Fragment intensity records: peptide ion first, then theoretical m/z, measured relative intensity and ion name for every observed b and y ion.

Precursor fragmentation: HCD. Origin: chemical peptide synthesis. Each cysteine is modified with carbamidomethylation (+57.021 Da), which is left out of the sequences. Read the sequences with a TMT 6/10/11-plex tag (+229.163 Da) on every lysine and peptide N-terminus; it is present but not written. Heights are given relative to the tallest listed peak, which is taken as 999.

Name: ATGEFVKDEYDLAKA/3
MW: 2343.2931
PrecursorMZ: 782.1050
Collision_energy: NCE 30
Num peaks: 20
301.207 160 b1
447.313 130 y2
518.350 190 y3
588.319 100 b4
596.361 180 b7++
631.434 519 y4
653.874 779 b8++
718.395 420 b9++
746.461 180 y5
799.927 170 b10++
834.456 90 b6
857.440 999 b11++
878.998 110 y11++
909.524 140 y6
913.982 120 b12++
949.501 180 b13++
972.030 170 y13++
1022.554 320 y14++
1038.567 310 y7
1153.594 110 y8

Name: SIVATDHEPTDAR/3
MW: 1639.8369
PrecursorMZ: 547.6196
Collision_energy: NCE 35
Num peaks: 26
175.119 110 y1
181.095 10 y3++
246.156 889 y2
280.145 30 y5++
317.202 50 b1
361.183 30 y3
413.196 90 y7++
430.286 180 b2
462.231 40 y4
477.266 330 b7++
529.355 230 b3
541.788 300 b8++
556.752 20 y10++
559.283 999 y5
590.314 30 b9++
600.392 180 b4
688.326 210 y6
698.351 110 b11++
701.440 90 b5
816.466 919 b6
825.385 60 y7
940.412 30 y8
953.525 40 b7
1041.460 30 y9
1082.568 40 b8
1112.497 20 y10

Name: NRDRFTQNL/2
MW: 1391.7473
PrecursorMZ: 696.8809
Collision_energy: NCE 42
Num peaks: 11
132.102 140 y1
246.145 200 y2
344.213 360 b1
386.225 370 b4++
500.314 460 b2
510.283 290 b6++
574.312 809 b7++
615.341 919 b3
631.334 619 b8++
778.421 999 y6
893.448 300 y7

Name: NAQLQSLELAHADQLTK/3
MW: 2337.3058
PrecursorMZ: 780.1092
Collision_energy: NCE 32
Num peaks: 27
344.213 103 b1
376.276 689 y1
415.250 69 b2
477.323 482 y2
521.298 551 y7++
543.309 344 b3
556.817 103 y8++
590.407 379 y3
613.359 103 y9++
656.393 310 b4
717.899 310 b11++
718.466 413 y4
753.417 207 b12++
784.451 344 b5
810.931 276 b13++
833.493 723 y5
871.484 344 b6
874.960 138 b14++
904.530 999 y6
931.502 103 b15++
984.568 207 b7
1041.589 448 y7
1112.626 207 y8
1113.610 689 b8
1225.710 103 y9
1226.694 344 b9
1297.731 586 b10

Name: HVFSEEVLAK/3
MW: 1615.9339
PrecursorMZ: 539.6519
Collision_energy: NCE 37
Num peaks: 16
280.702 20 y3++
307.187 50 b3++
350.703 130 b4++
367.229 260 b1
376.276 629 y1
415.224 210 b5++
447.313 999 y2
466.298 390 b2
479.745 400 b6++
560.397 619 y3
613.366 280 b3
659.465 140 y4
700.398 120 b4
829.441 180 b5
958.483 420 b6
1057.552 80 b7

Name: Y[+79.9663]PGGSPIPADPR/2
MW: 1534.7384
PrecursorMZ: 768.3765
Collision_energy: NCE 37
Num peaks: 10
175.119 130 y1
272.172 999 y2
473.200 170 b1
555.289 10 y5
627.274 10 b3
684.296 20 b4
771.328 20 b5
981.464 50 b7
1063.553 20 y11
1264.581 90 b10

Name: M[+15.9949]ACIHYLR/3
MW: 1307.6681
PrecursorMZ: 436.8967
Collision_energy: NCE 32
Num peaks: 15
175.119 490 y1
288.203 200 y2
294.666 619 y4++
351.208 50 y5++
377.206 110 b1
429.712 70 b5++
448.243 140 b2
451.266 999 y3
466.742 170 y7++
588.325 819 y4
608.273 240 b3
701.409 140 y5
721.357 130 b4
861.440 40 y6
932.477 70 y7

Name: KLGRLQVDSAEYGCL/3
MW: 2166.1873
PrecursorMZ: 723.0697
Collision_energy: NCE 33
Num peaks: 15
132.102 70 y1
292.133 310 y2
294.218 10 b1++
349.154 70 y3
512.217 20 y4
577.892 30 b6++
587.428 30 b1
627.427 30 b7++
684.940 390 b8++
728.456 130 b9++
763.975 210 b10++
828.496 999 b11++
910.028 210 b12++
938.538 420 b13++
1018.554 40 b14++

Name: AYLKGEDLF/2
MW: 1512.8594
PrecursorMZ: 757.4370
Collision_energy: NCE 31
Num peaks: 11
301.207 90 b1
464.271 70 b2
467.810 70 b4++
496.321 20 b5++
560.842 100 b6++
577.355 50 b3
618.355 999 b7++
674.897 180 b8++
937.519 50 y6
1050.603 40 y7
1213.667 60 y8

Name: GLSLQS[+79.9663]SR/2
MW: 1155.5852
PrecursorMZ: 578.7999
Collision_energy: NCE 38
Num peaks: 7
175.119 889 y1
262.151 509 y2
287.192 330 b1
400.276 360 b2
487.308 999 b3
600.392 659 b4
728.450 180 b5

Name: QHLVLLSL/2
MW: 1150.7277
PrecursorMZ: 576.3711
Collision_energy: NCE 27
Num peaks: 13
132.102 10 y1
219.134 130 y2
332.218 50 y3
354.224 500 b4++
410.766 999 b5++
445.302 20 y4
467.308 240 b6++
495.288 60 b2
510.824 130 b7++
608.372 70 b3
707.440 150 b4
820.524 120 b5
933.608 40 b6

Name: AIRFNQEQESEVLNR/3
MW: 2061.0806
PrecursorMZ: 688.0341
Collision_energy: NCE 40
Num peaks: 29
175.119 999 y1
285.700 160 b3++
289.162 190 y2
301.207 330 b1
402.246 320 y3
414.291 370 b2
416.256 140 b5++
480.285 150 b6++
501.314 490 y4
544.806 380 b7++
570.393 40 b3
608.835 340 b8++
630.357 150 y5
673.357 619 b9++
716.873 470 b10++
717.389 979 y6
781.394 849 b11++
830.928 140 b12++
846.432 390 y7
881.448 50 y14++
887.470 40 b13++
944.492 190 b14++
974.490 390 y8
1088.605 70 b7
1103.533 230 y9
1216.664 40 b8
1231.591 90 y10
1492.703 90 y12
1561.781 50 b11

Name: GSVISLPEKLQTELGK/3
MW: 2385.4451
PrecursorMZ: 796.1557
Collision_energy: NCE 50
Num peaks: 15
287.192 310 b1
374.224 999 b2
376.276 170 y1
433.297 280 y2
473.292 999 b3
546.381 150 y3
586.376 649 b4
673.408 749 b5
675.424 90 y4
685.426 30 b9++
776.472 110 y5
786.492 190 b6
904.530 40 y6
1012.588 50 b8
1017.614 20 y7